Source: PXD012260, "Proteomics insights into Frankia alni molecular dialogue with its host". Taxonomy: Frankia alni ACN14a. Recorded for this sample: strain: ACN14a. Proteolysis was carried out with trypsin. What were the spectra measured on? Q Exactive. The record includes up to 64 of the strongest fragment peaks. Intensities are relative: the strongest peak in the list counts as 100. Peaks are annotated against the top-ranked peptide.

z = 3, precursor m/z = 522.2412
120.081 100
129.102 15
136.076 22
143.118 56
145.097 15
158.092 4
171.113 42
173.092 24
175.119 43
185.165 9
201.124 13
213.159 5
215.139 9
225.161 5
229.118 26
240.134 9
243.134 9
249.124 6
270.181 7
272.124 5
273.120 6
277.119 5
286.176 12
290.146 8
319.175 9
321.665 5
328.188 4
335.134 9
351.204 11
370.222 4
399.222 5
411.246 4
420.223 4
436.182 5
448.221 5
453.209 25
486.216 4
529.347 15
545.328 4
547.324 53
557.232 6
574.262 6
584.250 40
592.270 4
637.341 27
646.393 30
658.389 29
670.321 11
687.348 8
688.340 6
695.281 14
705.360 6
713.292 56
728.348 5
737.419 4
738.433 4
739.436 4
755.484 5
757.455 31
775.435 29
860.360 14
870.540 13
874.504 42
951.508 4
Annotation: y1 +R (175.119) | y2 +D (290.146) | y3 +Y (453.209) | y4 +M (584.250) | y5 +E (713.292) | y6 +F (860.360) | b5 (592.270) | b6 +L (705.360) | y1-17 (158.092) | y2-17 (273.120) | y3-17 (436.182) | y5-18 (695.281) | b2-18 (240.134) | b5-18 (574.262) | b6-18 (687.348) | YGN internal (335.134) | YGNL internal (448.221) | imm F (120.081) | imm Y (136.076)
Proposed peptide: EKYGNLFEMYDR (near certain)
Elemental formula: C70H101N17O22S; Calculated mass: 1563.7028 Da; Share of listed intensity explained: 38%; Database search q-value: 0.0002; Organism: Frankia alni; Precursor neutral mass: 1563.702 Da
Likely co-fragmented peptide: AVVEVPVGFK/2 at m/z 522.81, with b2 (171.113) | b3 (270.181) | y3 (351.204) | b4 (399.222) | y5 (547.324) | y6 (646.393) | y7 (775.435) | y8 (874.504)